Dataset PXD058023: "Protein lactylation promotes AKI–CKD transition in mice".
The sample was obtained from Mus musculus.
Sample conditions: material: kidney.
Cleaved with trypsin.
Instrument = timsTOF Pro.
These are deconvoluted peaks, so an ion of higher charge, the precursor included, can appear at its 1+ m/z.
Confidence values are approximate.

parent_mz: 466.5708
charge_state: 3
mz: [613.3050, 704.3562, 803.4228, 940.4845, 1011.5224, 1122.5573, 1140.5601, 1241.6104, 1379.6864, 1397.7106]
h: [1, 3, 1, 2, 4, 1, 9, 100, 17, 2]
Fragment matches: y5 704.3562, y6 803.4228, y7 940.4845, y8 1011.5224, y9 1140.5601, y10 1241.6104, y9-H2O 1122.5573
Best candidate: GVTEAHVDQK[+72.0211]NK
Assignment confidence: probable, 85%
Next best: other - outside chance, 15%
Theoretical neutral mass: 1396.6947 Da; Precursor error: -2.9 ppm; Explained intensity: 86%; Protein: Glutamine amidotransferase-like class 1 domain-containing protein 3, mitochondrial (Gatd3, Q9D172); Taxon: Mus musculus